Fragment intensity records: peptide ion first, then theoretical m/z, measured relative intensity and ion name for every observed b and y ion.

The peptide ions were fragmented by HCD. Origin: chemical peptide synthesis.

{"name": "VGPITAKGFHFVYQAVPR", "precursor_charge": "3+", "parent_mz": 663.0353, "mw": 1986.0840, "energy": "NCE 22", "masses": [157.097, 175.119, 272.172, 504.785, 570.336, 578.319, 627.853, 660.846, 709.385, 733.399, 760.412, 773.414, 810.936, 832.468, 858.467], "heights": [17, 35, 32, 35, 45, 100, 71, 26, 39, 88, 60, 27, 60, 54, 39], "label": ["b2", "y1", "y2", "b10^2", "y5", "b11^2", "b12^2", "y11^2", "b13^2", "y6", "y13^2", "b14^2", "y14^2", "y7", "b16^2"]}

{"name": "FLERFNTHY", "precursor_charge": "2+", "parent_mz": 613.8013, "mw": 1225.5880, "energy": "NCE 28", "masses": [182.081, 261.160, 319.140, 390.202, 419.204, 420.188, 454.735, 483.725, 523.264, 534.231, 540.267, 546.303, 681.299, 693.372, 807.415, 837.400, 908.462, 966.443, 1045.521, 1079.527], "heights": [9, 9, 37, 2, 5, 7, 3, 5, 72, 2, 6, 4, 4, 4, 22, 5, 100, 20, 12, 5], "label": ["y1", "b2", "y2", "b3", "y6^2", "y3", "b7^2", "y7^2", "b8^2", "y4", "y8^2", "b4", "y5", "b5", "b6", "y6", "b7", "y7", "b8", "y8"]}

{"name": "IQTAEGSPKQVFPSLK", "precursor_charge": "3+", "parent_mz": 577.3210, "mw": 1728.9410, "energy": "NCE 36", "masses": [147.113, 242.150, 260.197, 343.198, 347.229, 444.282, 522.316, 565.832, 591.350, 594.343, 658.864, 690.419, 694.383, 744.906, 808.936, 818.477, 946.572, 1043.625, 1130.657, 1187.678, 1316.721, 1387.758], "heights": [34, 43, 27, 7, 15, 100, 26, 6, 37, 16, 18, 19, 17, 29, 3, 18, 8, 38, 5, 15, 7, 3], "label": ["y1", "b2", "y2", "b3", "y3", "y4", "y9^2", "y10^2", "y5", "y11^2", "y12^2", "y6", "y13^2", "y14^2", "y15^2", "y7", "y8", "y9", "y10", "y11", "y12", "y13"]}

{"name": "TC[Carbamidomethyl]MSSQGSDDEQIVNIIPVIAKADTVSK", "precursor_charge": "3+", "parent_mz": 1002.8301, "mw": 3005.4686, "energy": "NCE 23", "masses": [234.145, 262.086, 393.126, 480.158, 564.835, 621.377, 695.249, 734.940, 784.475, 1084.594, 1128.110, 1128.662, 1156.621, 1264.166, 1307.682, 1373.202], "heights": [9, 55, 24, 21, 53, 12, 12, 11, 12, 15, 17, 100, 62, 21, 34, 27], "label": ["y2", "b2", "b3", "b4", "y11^2", "y12^2", "b6", "y14^2", "y15^2", "y20^2", "y21^2", "y11", "y22^2", "y24^2", "y25^2", "y26^2"]}

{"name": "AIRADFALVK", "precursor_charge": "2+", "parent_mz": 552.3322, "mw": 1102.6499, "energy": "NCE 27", "masses": [147.113, 185.128, 246.181, 337.685, 341.230, 359.265, 373.203, 412.267, 429.745, 430.302, 460.272, 479.279, 527.294, 577.371, 674.362, 692.398, 745.399, 763.435, 858.483, 957.552], "heights": [62, 2, 46, 1, 3, 7, 11, 1, 13, 2, 1, 3, 28, 19, 6, 1, 47, 4, 100, 59], "label": ["y1", "b2", "y2", "b6^2", "b3", "y3", "b7^2", "b4", "b8^2", "y4", "y8^2", "b9^2", "b5", "y5", "b6", "y6", "b7", "y7", "b8", "b9"]}

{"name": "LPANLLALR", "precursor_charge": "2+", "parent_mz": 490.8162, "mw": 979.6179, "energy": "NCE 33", "masses": [175.119, 211.144, 282.181, 288.203, 350.229, 359.240, 396.224, 434.274, 472.324, 509.308, 585.408, 699.451, 770.488, 867.541], "heights": [8, 14, 3, 3, 1, 10, 8, 100, 20, 4, 10, 25, 38, 16], "label": ["y1", "b2", "b3", "y2", "y6^2", "y3", "b4", "y8^2", "y4", "b5", "y5", "y6", "y7", "y8"]}

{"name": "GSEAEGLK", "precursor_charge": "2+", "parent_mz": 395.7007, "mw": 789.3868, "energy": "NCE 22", "masses": [145.061, 147.113, 260.197, 274.103, 317.218, 323.674, 345.140, 367.190, 446.261, 517.298, 646.341], "heights": [40, 19, 8, 3, 25, 3, 2, 30, 18, 77, 100], "label": ["b2", "y1", "y2", "b3", "y3", "y6^2", "b4", "y7^2", "y4", "y5", "y6"]}

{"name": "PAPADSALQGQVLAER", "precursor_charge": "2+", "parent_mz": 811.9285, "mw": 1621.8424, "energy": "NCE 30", "masses": [169.097, 175.119, 266.150, 304.162, 337.187, 375.199, 452.214, 488.283, 539.246, 587.351, 610.283, 715.410, 723.367, 727.884, 763.402, 772.431, 851.426, 900.490, 1013.574, 1036.506, 1084.611, 1135.574, 1171.643, 1286.670, 1357.707, 1454.760, 1525.797], "heights": [31, 12, 4, 5, 7, 18, 9, 16, 2, 10, 4, 7, 3, 100, 14, 71, 3, 63, 48, 1, 23, 1, 34, 28, 15, 22, 3], "label": ["b2", "y1", "b3", "y2", "b4", "y3", "b5", "y4", "b6", "y5", "b7", "y6", "b8", "y14^2", "y15^2", "y7", "b9", "y8", "y9", "b11", "y10", "b12", "y11", "y12", "y13", "y14", "y15"]}